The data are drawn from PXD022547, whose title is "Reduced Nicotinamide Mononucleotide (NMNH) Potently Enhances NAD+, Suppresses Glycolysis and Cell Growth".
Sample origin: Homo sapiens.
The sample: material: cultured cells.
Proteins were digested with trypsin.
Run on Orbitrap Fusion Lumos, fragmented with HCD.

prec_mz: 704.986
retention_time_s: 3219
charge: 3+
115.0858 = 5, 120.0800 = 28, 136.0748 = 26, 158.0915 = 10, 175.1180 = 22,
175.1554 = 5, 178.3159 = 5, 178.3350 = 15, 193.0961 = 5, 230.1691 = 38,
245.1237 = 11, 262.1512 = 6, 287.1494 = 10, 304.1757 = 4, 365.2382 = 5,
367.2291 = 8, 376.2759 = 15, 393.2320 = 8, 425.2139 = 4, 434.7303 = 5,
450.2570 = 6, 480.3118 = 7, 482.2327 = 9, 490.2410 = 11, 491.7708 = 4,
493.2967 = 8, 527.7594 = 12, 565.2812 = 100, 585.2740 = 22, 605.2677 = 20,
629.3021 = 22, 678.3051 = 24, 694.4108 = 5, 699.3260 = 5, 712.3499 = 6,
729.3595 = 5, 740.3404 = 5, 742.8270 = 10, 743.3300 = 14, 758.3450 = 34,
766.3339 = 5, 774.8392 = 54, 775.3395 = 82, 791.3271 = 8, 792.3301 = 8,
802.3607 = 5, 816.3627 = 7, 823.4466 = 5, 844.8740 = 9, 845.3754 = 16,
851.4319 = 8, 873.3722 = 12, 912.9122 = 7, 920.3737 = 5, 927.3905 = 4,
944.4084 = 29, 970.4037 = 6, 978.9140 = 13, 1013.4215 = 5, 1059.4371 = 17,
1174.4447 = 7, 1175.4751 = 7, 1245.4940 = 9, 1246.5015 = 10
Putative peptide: [TMT6plex]-YGDFRADDADEFGYSR [99%]
Chemical formula: C90[13C]4H130N23[15N]O32 | Calculated mass: 2111.9388 Da | Source protein: Staphylococcal nuclease domain-containing protein 1 (SND1, Q7KZF4) | Protein positions: 895-910 | Observed mass: 2111.936 Da | Order not shown by the fragments: A6-D7
Matched peaks: 120.08 imm F | 136.07 imm Y | 158.09 y1-NH3 | 175.12 y1 | 230.17 intact tag | 245.12 y2-NH3 | 262.15 y2 | 304.18 int FR | 365.24 a1 | 393.23 b1 | 425.21 y3 | 434.73 b5^2+ | 450.26 b2 | 482.23 y4 | 490.24 int DFRA | 527.76 b7^2+ | 565.28 b3 | 585.27 b8^2+ | 629.30 y5 | 678.31 b10^2+ | 712.35 b4 | 740.34 y6-H2O | 742.83 b11^2+ | 743.33 b11^2+ iso1 | 758.35 y6 | 766.33 y13-NH3^2+ | 774.84 y13^2+ | 775.34 y13^2+ iso1 | 816.36 b12^2+ | 844.87 b13^2+ | 845.38 b13^2+ iso1 | 851.43 b5-NH3 | 873.37 y7 | 927.39 y8-NH3 | 944.41 y8 | 1059.44 y9 | 1245.49 y11 | 1246.50 y11 iso1